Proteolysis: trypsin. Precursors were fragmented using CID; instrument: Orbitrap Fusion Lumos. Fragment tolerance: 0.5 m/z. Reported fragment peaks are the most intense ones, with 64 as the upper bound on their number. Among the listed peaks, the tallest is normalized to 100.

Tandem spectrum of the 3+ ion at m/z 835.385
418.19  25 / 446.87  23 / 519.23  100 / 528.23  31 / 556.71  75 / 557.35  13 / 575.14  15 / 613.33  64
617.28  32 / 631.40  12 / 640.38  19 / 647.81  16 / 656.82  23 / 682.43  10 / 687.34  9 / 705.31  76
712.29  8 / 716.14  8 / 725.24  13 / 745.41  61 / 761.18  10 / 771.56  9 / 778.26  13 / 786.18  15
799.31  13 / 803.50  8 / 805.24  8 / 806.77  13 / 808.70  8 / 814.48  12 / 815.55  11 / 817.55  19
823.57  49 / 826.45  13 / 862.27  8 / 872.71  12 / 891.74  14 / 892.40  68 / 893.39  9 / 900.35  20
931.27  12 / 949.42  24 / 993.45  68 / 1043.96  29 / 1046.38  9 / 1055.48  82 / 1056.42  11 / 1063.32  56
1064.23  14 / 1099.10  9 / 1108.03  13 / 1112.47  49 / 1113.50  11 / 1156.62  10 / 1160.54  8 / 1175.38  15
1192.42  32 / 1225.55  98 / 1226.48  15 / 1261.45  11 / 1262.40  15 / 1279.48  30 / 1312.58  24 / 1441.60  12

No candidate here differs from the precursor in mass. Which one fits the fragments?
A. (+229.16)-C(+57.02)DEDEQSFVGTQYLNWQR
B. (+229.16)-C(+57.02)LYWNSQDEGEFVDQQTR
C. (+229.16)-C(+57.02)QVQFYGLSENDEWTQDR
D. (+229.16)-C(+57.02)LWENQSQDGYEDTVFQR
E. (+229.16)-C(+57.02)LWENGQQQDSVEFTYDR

C, i.e. (+229.16)-C(+57.02)QVQFYGLSENDEWTQDR.

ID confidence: 0.99
Fragment ions: y3+ 418.19, b5++ 446.87, y4+ 519.23, b6++ 528.23, b7++ 556.71, b8++ 613.33, b3+ 617.28, y10-H2O++ 631.40, y10++ 640.38, b9-H2O++ 647.81, b9++ 656.82, y5+ 705.31, b10-H2O++ 712.29, y12++ 725.24, b4+ 745.41, b11++ 778.26, y13++ 806.77, b5+ 892.40, b5+ M+1 893.39, b13++ 900.35, y7+ 949.42, b14++ 993.45, b15++ 1043.96, y8-NH3+ 1046.38, b6+ 1055.48, b6+ M+1 1056.42, y8+ 1063.32, y8+ M+1 1064.23, b16-H2O++ 1099.10, b16++ 1108.03, b7+ 1112.47, b7+ M+1 1113.50, b17-H2O++ 1156.62, y9-NH3+ 1175.38, y9+ 1192.42, b8+ 1225.55, b8+ M+1 1226.48, y10-H2O+ 1261.45, y10+ 1279.48, b9+ 1312.58, b10+ 1441.60